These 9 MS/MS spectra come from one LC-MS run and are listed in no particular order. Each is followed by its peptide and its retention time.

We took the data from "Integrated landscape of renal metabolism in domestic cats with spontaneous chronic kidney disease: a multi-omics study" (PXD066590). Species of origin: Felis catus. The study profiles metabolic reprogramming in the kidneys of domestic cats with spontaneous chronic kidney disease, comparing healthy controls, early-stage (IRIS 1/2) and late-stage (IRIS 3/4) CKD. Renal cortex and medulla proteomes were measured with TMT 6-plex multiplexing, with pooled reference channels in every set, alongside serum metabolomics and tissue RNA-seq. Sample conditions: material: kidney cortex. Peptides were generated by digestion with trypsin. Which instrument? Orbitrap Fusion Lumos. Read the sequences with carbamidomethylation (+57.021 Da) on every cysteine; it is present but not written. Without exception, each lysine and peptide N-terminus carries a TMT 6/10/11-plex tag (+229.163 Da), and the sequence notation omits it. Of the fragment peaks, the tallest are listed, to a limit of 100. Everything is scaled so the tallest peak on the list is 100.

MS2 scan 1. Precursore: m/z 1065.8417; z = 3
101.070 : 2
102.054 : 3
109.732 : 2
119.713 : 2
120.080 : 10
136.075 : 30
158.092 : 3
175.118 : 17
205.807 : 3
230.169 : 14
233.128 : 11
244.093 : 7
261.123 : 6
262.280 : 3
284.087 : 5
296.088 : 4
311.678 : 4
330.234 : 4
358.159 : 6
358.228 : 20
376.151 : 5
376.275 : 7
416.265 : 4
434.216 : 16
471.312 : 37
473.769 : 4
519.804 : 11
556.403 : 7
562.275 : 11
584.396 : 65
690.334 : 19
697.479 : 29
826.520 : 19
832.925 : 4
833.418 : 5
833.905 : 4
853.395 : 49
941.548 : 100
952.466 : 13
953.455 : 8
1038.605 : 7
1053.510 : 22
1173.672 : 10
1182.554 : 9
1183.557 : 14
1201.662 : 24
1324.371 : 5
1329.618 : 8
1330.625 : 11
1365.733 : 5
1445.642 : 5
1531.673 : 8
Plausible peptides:
#1 QLIIEDPYYGNESDFETVYQQCVR (99%)
Peak labels: immonium Q = 101.07, immonium E = 102.05, immonium F = 120.08, immonium Y = 136.08, y1-NH3 = 158.09, y1 = 175.12, whole tag = 230.17, PY-CO internal = 233.13, NE internal = 244.09, PY internal = 261.12, a1 = 330.23, IED internal = 358.16, b1 = 358.23, DPY internal = 376.15, y3 = 434.22, b2 = 471.31, a3 = 556.40, y4 = 562.28, b3 = 584.40, y5 = 690.33, b4 = 697.48, b5 = 826.52, y6 = 853.40, b6 = 941.55, y7 = 952.47, b7 = 1038.61, y8 = 1053.51, a8 = 1173.67, y9 = 1182.55, b8 = 1201.66, y10 = 1329.62, y10 13C = 1330.63, y12 = 1531.67
RT: 146.6 min

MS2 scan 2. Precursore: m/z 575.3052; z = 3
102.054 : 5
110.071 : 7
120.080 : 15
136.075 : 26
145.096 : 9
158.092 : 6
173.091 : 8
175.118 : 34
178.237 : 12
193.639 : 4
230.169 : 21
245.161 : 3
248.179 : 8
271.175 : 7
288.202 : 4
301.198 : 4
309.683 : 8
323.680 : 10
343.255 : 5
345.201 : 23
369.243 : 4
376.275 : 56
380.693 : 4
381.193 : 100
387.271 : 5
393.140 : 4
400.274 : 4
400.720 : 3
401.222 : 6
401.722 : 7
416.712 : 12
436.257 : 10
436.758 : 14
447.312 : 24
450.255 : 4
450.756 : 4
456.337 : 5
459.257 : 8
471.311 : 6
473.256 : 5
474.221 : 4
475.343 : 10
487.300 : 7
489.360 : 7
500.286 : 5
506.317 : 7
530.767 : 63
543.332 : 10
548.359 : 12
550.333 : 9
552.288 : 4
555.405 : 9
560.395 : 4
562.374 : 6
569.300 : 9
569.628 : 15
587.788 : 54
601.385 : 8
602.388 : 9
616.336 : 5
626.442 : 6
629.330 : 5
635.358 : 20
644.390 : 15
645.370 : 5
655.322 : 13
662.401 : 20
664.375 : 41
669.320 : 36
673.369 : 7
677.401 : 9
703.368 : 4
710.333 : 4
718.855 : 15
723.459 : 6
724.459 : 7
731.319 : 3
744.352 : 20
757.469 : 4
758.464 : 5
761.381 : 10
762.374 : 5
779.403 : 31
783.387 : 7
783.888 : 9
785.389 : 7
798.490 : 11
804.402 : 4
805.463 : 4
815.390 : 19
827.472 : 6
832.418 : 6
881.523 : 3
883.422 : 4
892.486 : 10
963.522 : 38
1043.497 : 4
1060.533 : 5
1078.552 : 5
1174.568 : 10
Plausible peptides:
#1 RMEDALDNYVIR (99%)
Peak labels: immonium E = 102.05, immonium Y = 136.08, y1-NH3 = 158.09, y1 = 175.12, b1(2+) = 193.64, whole tag = 230.17, y2-NH3 = 271.18, y2 = 288.20, b3(2+) = 323.68, b4(2+) = 381.19, y3 = 387.27, DNY internal = 393.14, b5(2+) = 416.71, b6(2+) = 473.26, b2-NH3 = 500.29, b7(2+) = 530.77, y4 = 550.33, precursor-H2O(3+) = 569.30, precursor-NH3(3+) = 569.63, b8(2+) = 587.79, b3-NH3 = 629.33, y5 = 664.38, b9(2+) = 669.32, b10-NH3(2+) = 710.33, b10(2+) = 718.86, b4-NH3 = 744.35, b4 = 761.38, y6-NH3 = 762.37, y6 = 779.40, b5-NH3 = 815.39, b5 = 832.42, y7 = 892.49, y8 = 963.52, b7-NH3 = 1043.50, b7 = 1060.53, y9 = 1078.55, b8 = 1174.57
RT: 91.2 min

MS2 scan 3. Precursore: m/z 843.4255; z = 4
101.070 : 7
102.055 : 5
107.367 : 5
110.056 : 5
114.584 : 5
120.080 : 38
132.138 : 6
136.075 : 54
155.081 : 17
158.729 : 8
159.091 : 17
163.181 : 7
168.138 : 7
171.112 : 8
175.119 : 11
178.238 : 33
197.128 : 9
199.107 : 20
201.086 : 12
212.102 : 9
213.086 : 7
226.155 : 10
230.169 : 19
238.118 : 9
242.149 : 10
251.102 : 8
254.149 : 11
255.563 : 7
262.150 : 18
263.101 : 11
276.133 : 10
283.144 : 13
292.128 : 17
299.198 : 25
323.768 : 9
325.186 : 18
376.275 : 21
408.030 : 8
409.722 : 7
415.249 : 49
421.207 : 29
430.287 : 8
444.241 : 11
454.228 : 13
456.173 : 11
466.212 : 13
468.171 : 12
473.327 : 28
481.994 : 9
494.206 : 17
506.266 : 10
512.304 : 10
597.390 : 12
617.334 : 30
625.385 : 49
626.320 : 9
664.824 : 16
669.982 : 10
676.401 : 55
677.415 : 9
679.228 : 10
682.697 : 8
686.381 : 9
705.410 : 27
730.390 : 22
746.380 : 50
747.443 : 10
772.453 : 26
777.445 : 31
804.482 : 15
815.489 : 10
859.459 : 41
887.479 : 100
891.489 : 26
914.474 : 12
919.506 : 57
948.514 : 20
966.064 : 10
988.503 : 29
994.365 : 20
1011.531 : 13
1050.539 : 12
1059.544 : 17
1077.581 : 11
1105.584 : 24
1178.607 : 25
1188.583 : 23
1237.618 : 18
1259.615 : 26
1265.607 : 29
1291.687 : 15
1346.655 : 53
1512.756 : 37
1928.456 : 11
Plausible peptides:
#1 ANPIFDYQLYFQEPGVAEAELEQNLSR (99%)
Peak labels: immonium Q = 101.07, immonium E = 102.06, immonium F = 120.08, immonium Y = 136.08, y1 = 175.12, whole tag = 230.17, PGV internal = 254.15, y2 = 262.15, NPI internal = 325.19, b2 = 415.25, PGVAE internal = 454.23, b3 = 512.30, a4 = 597.39, y5 = 617.33, b4 = 625.39, y6 = 746.38, b5 = 772.45, y7 = 859.46, b6 = 887.48, y8 = 988.50, b7 = 1050.54, y9 = 1059.54, b8 = 1178.61, y10 = 1188.58, y11 = 1259.62, b9 = 1291.69, y14 = 1512.76
RT: 159.9 min

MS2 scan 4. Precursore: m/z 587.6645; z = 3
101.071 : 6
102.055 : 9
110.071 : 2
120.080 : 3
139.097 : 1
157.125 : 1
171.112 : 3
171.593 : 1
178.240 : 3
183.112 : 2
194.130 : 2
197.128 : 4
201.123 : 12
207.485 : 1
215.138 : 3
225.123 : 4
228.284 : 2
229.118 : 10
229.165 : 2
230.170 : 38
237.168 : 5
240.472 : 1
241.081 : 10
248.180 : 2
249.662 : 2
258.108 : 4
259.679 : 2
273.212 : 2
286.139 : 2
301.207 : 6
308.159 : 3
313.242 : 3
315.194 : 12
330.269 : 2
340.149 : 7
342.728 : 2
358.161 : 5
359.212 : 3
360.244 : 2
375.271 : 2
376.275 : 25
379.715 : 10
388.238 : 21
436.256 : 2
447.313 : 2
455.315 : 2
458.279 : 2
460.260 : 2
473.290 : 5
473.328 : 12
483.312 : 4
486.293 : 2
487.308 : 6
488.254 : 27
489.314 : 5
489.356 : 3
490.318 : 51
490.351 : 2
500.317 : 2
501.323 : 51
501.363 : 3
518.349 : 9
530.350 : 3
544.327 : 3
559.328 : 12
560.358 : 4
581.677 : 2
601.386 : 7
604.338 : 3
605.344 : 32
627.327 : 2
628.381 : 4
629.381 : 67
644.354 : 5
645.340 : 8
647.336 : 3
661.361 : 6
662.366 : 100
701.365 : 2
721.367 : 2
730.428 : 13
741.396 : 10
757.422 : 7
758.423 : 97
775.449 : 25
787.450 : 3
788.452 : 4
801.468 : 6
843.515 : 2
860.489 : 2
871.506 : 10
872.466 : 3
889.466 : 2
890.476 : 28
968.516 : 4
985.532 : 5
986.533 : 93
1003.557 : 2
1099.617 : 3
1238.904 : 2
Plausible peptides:
#1 ASLQELDLGDNK (99%)
Peak labels: immonium Q = 101.07, immonium E = 102.06, LG internal = 171.11, SL-H2O internal = 183.11, SL internal = 201.12, LD internal = 229.12, whole tag = 230.17, QE internal = 258.11, a1 = 273.21, DLG internal = 286.14, b1 = 301.21, ELD-H2O internal = 340.15, ELD internal = 358.16, a2 = 360.24, y1 = 376.28, y5-NH3(2+) = 379.72, b2 = 388.24, y2-NH3 = 473.29, a3 = 473.33, b3-H2O = 483.31, y2 = 490.32, b3 = 501.32, a4 = 601.39, y3 = 605.34, b4 = 629.38, y4-H2O = 644.35, y4-NH3 = 645.34, y4 = 662.37, a5 = 730.43, b5-NH3 = 741.40, b5 = 758.42, y5 = 775.45, a6 = 843.52, b6 = 871.51, y6-H2O = 872.47, y6 = 890.48, b7-H2O = 968.52, b7 = 986.53, y7 = 1003.56, b8 = 1099.62
RT: 109.2 min

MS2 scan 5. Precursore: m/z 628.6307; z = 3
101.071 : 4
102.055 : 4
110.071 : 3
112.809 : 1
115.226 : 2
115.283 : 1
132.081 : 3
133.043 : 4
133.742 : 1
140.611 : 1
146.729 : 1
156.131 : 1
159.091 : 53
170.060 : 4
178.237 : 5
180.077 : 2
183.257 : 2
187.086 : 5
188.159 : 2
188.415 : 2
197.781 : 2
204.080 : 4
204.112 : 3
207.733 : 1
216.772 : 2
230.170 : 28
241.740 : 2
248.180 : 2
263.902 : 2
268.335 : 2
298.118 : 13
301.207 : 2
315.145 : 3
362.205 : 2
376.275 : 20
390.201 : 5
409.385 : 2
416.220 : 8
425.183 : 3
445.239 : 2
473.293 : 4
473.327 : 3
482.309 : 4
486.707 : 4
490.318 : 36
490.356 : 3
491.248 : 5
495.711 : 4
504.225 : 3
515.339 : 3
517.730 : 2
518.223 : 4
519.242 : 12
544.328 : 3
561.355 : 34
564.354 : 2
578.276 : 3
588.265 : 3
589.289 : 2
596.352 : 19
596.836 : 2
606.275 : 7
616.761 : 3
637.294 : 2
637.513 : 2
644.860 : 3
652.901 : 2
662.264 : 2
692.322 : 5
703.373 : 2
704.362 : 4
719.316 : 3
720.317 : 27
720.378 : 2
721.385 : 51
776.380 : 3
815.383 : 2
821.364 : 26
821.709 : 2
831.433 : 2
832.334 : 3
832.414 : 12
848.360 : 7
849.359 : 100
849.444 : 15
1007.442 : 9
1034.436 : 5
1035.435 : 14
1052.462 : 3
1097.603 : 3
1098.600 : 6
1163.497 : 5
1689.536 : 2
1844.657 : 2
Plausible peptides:
#1 CESNEWQCANK (99%)
Peak labels: immonium Q = 101.07, immonium E = 102.06, immonium C(cam) = 133.04, immonium W = 159.09, whole tag = 230.17, WQ internal = 315.15, a1 = 362.21, y1 = 376.28, b1 = 390.20, y2-NH3 = 473.29, y2 = 490.32, a2 = 491.25, b2 = 519.24, y3-NH3 = 544.33, y3 = 561.36, a3 = 578.28, b3-H2O = 588.27, b3 = 606.28, a4 = 692.32, y4-H2O = 703.37, y4-NH3 = 704.36, b4 = 720.32, y4 = 721.39, a5 = 821.36, b5-NH3 = 832.33, y5-NH3 = 832.41, b5 = 849.36, y5 = 849.44, a6 = 1007.44, b6 = 1035.44, b7 = 1163.50
RT: 35.4 min

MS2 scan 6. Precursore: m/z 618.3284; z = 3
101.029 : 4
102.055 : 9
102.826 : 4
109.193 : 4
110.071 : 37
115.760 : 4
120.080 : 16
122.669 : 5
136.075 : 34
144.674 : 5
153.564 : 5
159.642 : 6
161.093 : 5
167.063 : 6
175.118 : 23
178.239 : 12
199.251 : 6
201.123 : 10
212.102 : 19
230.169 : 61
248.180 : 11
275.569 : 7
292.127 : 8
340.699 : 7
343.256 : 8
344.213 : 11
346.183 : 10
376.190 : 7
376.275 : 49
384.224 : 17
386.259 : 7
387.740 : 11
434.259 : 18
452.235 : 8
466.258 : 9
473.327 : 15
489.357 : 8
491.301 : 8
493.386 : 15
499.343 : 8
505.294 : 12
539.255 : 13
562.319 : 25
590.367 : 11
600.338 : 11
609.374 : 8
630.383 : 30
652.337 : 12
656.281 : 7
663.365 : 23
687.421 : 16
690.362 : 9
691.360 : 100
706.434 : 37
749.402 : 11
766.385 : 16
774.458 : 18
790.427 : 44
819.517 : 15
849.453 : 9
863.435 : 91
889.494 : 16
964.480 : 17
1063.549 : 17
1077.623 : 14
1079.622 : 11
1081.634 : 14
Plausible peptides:
#1 GFQEVVTPNIYNSR (99%)
Peak labels: immonium E = 102.06, immonium F = 120.08, immonium Y = 136.08, y1 = 175.12, whole tag = 230.17, y3 = 376.19, b2 = 434.26, y4 = 539.26, b3 = 562.32, y5 = 652.34, a4 = 663.37, b4 = 691.36, y6 = 766.39, b5 = 790.43, y7 = 863.44, b6 = 889.49, y8 = 964.48, y9 = 1063.55
RT: 108.6 min

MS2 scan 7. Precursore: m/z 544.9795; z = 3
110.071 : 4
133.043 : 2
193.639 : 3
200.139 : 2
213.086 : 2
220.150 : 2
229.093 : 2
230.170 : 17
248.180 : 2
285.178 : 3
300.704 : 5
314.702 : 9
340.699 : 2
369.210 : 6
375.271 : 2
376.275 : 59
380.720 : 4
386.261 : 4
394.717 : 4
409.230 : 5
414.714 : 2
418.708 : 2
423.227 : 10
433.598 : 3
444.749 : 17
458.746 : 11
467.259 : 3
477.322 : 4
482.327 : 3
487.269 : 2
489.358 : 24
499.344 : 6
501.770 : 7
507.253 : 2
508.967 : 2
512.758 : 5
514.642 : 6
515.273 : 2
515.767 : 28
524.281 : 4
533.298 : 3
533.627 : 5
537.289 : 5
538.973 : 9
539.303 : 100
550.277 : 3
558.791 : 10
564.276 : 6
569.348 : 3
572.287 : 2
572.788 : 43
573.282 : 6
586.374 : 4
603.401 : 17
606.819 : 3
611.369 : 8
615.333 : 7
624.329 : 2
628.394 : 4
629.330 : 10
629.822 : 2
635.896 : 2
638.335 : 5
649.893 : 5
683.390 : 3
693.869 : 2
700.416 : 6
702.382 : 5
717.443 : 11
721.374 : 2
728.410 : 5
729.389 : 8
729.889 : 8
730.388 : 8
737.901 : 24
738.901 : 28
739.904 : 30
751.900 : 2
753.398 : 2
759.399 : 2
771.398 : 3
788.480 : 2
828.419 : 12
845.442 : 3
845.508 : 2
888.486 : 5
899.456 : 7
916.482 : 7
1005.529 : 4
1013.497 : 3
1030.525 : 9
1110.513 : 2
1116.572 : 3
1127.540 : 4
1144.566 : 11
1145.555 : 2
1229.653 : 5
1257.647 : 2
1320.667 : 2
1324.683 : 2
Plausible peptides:
#1 RLECGANNIK (99%)
Peak labels: immonium C(cam) = 133.04, b1(2+) = 193.64, NN internal = 229.09, whole tag = 230.17, b3(2+) = 314.70, y1 = 376.28, b4(2+) = 394.72, b5-NH3(2+) = 414.71, b5(2+) = 423.23, b6(2+) = 458.75, b2-NH3 = 482.33, y2 = 489.36, b7-NH3(2+) = 507.25, b7(2+) = 515.77, precursor-H2O(3+) = 538.97, precursor-NH3(3+) = 539.30, y8-H2O(2+) = 558.79, b8-NH3(2+) = 564.28, b8(2+) = 572.79, y3-NH3 = 586.37, y3 = 603.40, b3-NH3 = 611.37, y9-H2O(2+) = 615.33, y9(2+) = 624.33, b3 = 628.39, b9(2+) = 629.33, y4-NH3 = 700.42, y4 = 717.44, b4-NH3 = 771.40, y5 = 788.48, b5-NH3 = 828.42, b5 = 845.44, y6 = 845.51, a6 = 888.49, b6-NH3 = 899.46, b6 = 916.48, y7 = 1005.53, b7-NH3 = 1013.50, b7 = 1030.53, y8-H2O = 1116.57, b8-NH3 = 1127.54, b8 = 1144.57, y9-H2O = 1229.65, b9 = 1257.65
RT: 26.3 min

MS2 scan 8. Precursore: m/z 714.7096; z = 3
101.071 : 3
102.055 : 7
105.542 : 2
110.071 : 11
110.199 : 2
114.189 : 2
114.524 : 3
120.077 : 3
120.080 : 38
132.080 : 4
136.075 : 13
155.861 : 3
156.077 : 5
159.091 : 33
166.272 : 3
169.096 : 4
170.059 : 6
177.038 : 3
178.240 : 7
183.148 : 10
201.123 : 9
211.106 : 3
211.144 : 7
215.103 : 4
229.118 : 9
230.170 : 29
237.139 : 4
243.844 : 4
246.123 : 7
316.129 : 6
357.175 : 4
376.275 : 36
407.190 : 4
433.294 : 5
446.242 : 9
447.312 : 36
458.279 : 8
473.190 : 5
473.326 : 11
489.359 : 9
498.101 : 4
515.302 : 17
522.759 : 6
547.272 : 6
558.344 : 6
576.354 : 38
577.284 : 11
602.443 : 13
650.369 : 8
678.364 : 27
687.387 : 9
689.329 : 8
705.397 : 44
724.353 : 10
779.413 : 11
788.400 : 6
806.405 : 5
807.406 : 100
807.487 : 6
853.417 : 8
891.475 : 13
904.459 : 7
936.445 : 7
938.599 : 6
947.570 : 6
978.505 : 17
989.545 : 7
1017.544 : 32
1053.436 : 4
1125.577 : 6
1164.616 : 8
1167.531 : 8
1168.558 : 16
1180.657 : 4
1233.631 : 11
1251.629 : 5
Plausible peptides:
#1 DLGYEPLFSWEEAK (99%)
Peak labels: immonium E = 102.06, immonium F = 120.08, immonium Y = 136.08, immonium W = 159.09, PL-CO internal = 183.15, PL internal = 211.14, whole tag = 230.17, WE internal = 316.13, y1 = 376.28, y5(2+) = 446.24, y2 = 447.31, b2 = 458.28, b3 = 515.30, y3-H2O = 558.34, y3 = 576.35, a4 = 650.37, b4 = 678.36, y4-H2O = 687.39, y4 = 705.40, a5 = 779.41, b5 = 807.41, y5 = 891.48, b6 = 904.46, y6 = 978.51, a7 = 989.55, b7 = 1017.54, y7 = 1125.58, b8 = 1164.62, b9-H2O = 1233.63
RT: 150.0 min

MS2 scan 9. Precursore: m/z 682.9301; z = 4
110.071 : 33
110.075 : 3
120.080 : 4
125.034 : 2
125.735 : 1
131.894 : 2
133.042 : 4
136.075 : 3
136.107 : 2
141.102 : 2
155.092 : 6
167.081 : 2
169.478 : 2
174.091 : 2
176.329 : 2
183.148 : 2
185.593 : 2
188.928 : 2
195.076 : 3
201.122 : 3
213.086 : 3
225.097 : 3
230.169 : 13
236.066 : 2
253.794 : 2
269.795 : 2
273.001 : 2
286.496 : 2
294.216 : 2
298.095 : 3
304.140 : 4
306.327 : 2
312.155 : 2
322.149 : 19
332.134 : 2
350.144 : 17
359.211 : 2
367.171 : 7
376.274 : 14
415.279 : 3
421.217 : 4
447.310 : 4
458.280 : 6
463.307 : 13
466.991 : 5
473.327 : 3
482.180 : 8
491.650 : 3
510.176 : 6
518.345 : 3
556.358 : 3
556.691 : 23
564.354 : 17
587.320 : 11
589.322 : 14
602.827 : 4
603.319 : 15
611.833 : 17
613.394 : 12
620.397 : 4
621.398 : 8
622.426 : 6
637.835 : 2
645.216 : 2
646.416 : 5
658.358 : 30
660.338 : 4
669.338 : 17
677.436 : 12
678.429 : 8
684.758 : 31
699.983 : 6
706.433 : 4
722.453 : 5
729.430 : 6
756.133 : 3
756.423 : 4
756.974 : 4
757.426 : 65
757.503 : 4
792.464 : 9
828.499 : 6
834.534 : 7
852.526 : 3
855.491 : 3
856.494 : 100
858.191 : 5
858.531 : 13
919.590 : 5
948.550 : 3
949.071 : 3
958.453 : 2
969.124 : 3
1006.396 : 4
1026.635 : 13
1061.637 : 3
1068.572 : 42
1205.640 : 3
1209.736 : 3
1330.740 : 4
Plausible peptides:
#1 KIEVIKPGDLGVDLTSK (99%)
Peak labels: whole tag = 230.17, b1(2+) = 294.22, y1 = 376.27, b3(2+) = 415.28, y2 = 463.31, b6(3+) = 466.99, b8(3+) = 518.35, b9(3+) = 556.69, y3 = 564.35, b11(3+) = 613.39, b12(3+) = 646.42, y4 = 677.44, precursor-H2O(4+) = 678.43, b13(3+) = 684.76, b6(2+) = 699.98, b14(3+) = 722.45, b15(3+) = 756.13, y5 = 792.46, b9(2+) = 834.53, b11(2+) = 919.59, y7 = 948.55, b12(2+) = 969.12, b13(2+) = 1026.64, y8 = 1061.64, y11 = 1330.74
RT: 120.1 min